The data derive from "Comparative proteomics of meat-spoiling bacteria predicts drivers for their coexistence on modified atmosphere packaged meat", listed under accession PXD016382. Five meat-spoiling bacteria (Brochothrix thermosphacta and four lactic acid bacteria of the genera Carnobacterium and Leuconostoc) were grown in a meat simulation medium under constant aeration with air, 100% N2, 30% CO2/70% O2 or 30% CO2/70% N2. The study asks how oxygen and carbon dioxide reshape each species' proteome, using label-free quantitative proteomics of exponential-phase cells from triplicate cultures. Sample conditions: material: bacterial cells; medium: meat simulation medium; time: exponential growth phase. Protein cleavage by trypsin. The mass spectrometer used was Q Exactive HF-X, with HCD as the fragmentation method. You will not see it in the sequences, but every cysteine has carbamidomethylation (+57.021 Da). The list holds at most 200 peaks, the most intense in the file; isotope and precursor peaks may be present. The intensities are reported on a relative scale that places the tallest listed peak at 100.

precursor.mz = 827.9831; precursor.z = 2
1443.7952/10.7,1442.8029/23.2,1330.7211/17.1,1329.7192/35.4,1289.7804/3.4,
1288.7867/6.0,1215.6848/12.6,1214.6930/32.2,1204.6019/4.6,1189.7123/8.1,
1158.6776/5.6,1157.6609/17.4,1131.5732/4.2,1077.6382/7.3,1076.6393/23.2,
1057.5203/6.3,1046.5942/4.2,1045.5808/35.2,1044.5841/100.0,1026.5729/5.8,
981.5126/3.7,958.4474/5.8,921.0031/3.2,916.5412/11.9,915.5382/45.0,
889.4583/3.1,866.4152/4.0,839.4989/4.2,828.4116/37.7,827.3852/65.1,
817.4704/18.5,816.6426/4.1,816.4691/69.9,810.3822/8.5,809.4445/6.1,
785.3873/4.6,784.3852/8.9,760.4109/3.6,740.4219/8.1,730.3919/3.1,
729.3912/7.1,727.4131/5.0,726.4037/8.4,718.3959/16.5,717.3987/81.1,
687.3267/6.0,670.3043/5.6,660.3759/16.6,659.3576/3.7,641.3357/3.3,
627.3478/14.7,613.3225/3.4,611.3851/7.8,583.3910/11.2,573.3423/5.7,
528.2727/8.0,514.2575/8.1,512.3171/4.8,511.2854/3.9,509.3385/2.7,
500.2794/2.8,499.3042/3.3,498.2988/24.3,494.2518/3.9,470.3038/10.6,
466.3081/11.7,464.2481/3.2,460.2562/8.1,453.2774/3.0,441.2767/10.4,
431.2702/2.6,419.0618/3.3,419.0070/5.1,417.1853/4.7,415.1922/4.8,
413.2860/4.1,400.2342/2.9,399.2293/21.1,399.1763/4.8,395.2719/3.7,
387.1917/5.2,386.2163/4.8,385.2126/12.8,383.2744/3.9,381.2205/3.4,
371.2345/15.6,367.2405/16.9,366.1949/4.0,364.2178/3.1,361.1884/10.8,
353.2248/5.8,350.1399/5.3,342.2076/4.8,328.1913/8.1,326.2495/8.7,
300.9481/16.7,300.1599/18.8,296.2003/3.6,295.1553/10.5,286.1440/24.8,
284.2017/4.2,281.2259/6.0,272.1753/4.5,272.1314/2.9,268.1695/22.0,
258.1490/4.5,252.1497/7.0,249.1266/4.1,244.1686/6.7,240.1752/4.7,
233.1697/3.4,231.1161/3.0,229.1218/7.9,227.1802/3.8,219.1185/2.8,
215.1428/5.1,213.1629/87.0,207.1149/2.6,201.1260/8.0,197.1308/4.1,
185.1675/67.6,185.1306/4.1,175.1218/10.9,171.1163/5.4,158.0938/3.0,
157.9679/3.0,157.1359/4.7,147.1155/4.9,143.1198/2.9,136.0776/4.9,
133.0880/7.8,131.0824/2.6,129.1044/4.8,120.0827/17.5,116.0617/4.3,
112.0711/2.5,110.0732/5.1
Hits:
1. LVLDGIEVVGSLVGT(fo)R: 90%
Chemical formula: C73H127N19O24
Matched intensity: 60%
Backbone bonds with an ion: 13 of 15
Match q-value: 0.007
Precursor neutral mass: 1653.952 Da
Marked peaks:
m/z 143.12: int GI-CO
m/z 158.09: y1-NH3
m/z 171.12: int GI
m/z 175.12: y1
m/z 185.17: a2
m/z 201.13: int SL
m/z 213.16: b2
m/z 229.12: int LD
m/z 258.15: int GSL
m/z 286.14: int LDG
m/z 300.16: int GIE
m/z 326.25: b3
m/z 328.19: int VLD
m/z 342.21: int IEV
m/z 361.19: y3
m/z 385.21: int VLDG
m/z 386.22: int VLDG 13C
m/z 399.23: int LDGI
m/z 400.23: int LDGI 13C
m/z 441.28: b4
m/z 460.26: y4
m/z 470.30: a5
m/z 498.30: b5
m/z 499.30: b5 13C
m/z 573.34: y5
m/z 583.39: a6
m/z 611.39: b6
m/z 660.38: y6
m/z 717.40: y7
m/z 718.40: y7 13C
m/z 740.42: b7
m/z 816.47: y8
m/z 817.47: y8 13C
m/z 839.50: b8
m/z 915.54: y9
m/z 916.54: y9 13C
m/z 1026.57: y10-H2O
m/z 1044.58: y10
m/z 1045.58: y10 13C
m/z 1157.66: y11
m/z 1214.69: y12
m/z 1329.72: y13
m/z 1330.72: y13 13C
m/z 1442.80: y14
m/z 1443.80: y14 13C